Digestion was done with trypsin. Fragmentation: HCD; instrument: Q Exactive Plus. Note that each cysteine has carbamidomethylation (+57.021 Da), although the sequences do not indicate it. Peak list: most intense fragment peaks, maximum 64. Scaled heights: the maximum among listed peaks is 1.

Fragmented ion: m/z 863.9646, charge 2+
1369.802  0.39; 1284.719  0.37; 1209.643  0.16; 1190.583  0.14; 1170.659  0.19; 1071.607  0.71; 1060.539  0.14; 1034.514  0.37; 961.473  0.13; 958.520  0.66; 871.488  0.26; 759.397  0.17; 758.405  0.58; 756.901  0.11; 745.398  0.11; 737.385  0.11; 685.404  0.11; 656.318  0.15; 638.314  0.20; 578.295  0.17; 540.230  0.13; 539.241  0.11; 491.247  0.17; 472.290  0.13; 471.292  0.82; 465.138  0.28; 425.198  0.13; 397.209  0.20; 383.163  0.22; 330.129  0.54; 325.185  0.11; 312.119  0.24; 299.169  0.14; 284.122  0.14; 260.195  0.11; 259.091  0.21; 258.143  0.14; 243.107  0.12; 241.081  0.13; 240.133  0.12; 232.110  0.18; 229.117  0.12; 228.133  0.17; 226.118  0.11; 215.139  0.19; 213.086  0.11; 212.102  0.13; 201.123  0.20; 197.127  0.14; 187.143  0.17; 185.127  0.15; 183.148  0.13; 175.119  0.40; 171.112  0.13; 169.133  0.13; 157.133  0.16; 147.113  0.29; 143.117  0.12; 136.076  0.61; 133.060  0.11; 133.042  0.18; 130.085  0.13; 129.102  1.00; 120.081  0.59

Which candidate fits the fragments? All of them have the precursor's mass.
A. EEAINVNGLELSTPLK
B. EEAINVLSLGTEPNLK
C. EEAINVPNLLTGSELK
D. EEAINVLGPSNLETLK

It's B: EEAINVLSLGTEPNLK.

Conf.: 99%
Assigned peaks: y1-H2O 129.10, y4 471.29, y10 1071.61, y9 958.52, y7 758.41, b3 330.13, y12 1284.72, y1 147.11, y8 871.49, b3-H2O 312.12, b2 259.09, b6-H2O 638.31, y11 1170.66, b6 656.32, int(SLG) 258.14, int(AIN) 299.17, b5-NH3 540.23, b4-H2O 425.20, b2-H2O 241.08, y1-NH3 130.09, int(SLG-H2O) 240.13, b5-H2O 539.24, y2 260.20, int(PNL) 325.19